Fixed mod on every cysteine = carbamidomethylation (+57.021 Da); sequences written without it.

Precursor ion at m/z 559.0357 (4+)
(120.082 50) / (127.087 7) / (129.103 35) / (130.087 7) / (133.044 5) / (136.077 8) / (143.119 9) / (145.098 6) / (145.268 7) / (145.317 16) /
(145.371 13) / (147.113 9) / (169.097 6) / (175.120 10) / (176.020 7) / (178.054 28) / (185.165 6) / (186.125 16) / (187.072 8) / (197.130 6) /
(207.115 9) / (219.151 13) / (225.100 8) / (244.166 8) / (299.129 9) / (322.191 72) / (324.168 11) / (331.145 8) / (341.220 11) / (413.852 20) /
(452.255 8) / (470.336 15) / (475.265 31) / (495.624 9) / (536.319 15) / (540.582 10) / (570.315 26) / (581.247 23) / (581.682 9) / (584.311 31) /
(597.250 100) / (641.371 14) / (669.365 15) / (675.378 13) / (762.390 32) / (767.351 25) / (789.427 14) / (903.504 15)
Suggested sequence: GKGPSGEADRLVLGEGLCDFR
Est. probability: 90%
Modifications: only the fixed ones; Matched intensity: 47%; From protein: Rab11 family-interacting protein 1 (RAB11FIP1, Q6WKZ4); Residues: 1011-1031; Species: Homo sapiens; Observed mass: 2232.114 Da; Stretches of unproven order: G1-K2, G3-V12, L13-G14, C18-D19
Interpreted peaks:
120.082 F immonium
133.044 C(cam) immonium
169.097 b2-NH3
175.120 y1
186.125 b2
187.072 int. GE
299.129 y4(2+)
322.191 y2
331.145 int. GLC
584.311 b12(2+)
597.250 y4
669.365 b14(2+)
762.390 b16(2+)
767.351 y6

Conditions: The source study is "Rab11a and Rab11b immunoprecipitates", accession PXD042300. The sample was obtained from Homo sapiens. The sample: strain: HEK293T; material: cell lysate immunoprecipitate; genotype: transient overexpression of 3xFLAG-RAB11A; treatment: pull-down bait: FLAG-RAB11A; extract: anti-FLAG M2 immunoprecipitate, SDS-PAGE in-gel trypsin digest. Peptides were generated by digestion with trypsin. Instrument: Q Exactive HF (fragmentation by HCD).